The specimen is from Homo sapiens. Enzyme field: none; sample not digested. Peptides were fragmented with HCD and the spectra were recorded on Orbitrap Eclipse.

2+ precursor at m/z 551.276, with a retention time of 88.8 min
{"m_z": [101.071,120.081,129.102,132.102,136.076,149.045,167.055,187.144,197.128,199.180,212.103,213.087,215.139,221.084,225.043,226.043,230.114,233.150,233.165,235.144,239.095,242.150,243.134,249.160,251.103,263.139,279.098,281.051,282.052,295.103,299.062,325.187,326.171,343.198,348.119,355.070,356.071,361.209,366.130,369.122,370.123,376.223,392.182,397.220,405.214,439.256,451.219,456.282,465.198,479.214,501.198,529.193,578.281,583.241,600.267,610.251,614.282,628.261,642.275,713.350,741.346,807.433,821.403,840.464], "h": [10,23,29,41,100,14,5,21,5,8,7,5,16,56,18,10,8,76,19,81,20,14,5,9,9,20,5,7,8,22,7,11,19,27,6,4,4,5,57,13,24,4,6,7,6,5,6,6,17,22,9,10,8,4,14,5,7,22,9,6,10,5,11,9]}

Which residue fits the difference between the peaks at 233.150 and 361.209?
Difference 128.059, in line with glutamine (Q) (residue mass 128.059).

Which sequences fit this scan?
VYSDYLQTI [99%]

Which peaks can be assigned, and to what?
y1+: 132.10
y2+: 233.15
y3+: 361.21
b2+: 263.14
b4+: 465.20
b5+: 628.26
b6+: 741.35
y2-H2O+: 215.14
y3-H2O+: 343.20
y4-H2O+: 456.28
y7-H2O+: 821.40
b5-H2O+: 610.25
a2+: 235.14
a5+: 600.27
a6+: 713.35
int. QT-H2O: 212.10
int. QT: 230.11
int. LQ: 242.15
int. YS: 251.10
int. DY: 279.10
int. YSD-H2O: 348.12
int. YSD: 366.13
int. DYL: 392.18
int. YLQ: 405.21
int. SDYL: 479.21
int. YSDY: 529.19
immonium Q: 101.07
immonium Y: 136.08